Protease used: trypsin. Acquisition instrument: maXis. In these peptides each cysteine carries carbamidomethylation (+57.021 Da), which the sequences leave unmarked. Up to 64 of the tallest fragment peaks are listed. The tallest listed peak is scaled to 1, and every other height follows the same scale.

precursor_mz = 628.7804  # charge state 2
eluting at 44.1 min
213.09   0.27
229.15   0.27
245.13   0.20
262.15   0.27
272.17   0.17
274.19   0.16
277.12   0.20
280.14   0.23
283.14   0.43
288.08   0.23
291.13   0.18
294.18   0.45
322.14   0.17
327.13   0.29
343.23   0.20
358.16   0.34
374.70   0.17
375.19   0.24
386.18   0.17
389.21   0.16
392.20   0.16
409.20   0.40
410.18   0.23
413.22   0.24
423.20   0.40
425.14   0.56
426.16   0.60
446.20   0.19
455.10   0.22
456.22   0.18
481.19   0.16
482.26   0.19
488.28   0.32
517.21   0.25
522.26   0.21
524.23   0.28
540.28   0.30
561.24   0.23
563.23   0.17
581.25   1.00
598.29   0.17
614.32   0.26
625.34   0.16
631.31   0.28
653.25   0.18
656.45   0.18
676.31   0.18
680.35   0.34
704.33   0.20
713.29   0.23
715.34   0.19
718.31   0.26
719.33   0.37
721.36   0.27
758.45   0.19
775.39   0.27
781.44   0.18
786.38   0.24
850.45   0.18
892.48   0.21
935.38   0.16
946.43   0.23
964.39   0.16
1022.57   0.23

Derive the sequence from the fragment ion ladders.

The precursor, m/z 628.7804 with charge state 2+, has neutral mass 1255.546 Da.

y series, reading in from the C-terminus, initial value water plus a proton (19.018):
y2 294.18: +275.16 = a gap that could be F + K
y3 409.20: +115.02 = D
y4 524.23: +115.03 = D
y5 581.25: +57.02 = G
y6 718.31: +137.06 = H
y8 946.43: +228.12 = a gap that could be D + L/I, or E + V
Gap from the last y ion to MH+: 310.12 = a gap that could be F + Y

b ions: N-terminus first, starting mass one proton (1.007):
b ion 426.16: +425.15 = an unread stretch
b ion 676.31: +250.15 = a gap that could be H + L/I

From b 426.16, y 946.43 and the neutral mass: 115.03 = D
From b 426.16, y 718.31 and the neutral mass: 113.09 = L/I

What the steps support is [310.12]DLHGDD[275.16]; they leave the rest open. L = Leu or Ile.

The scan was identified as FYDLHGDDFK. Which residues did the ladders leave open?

Gap 310.12 -> FY (310.132)
Gap 275.16 -> FK (275.163)
The peptide's calculated mass is 1255.551 Da.

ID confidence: 0.99
Fragment ions:
ion	m/z
y(5)	581.25
b(3)	426.16
internal HGDD	425.14
y(2)	294.18
a(2)	283.14
y(3)	409.20
internal DLHG	423.20
b(6)-H2O^2	358.16
y(4)	524.23
y(6)	718.31
internal GDD	288.08
y(8)	946.43
b(5)	676.31
y(5)^2	291.13
y(5)-H2O	563.23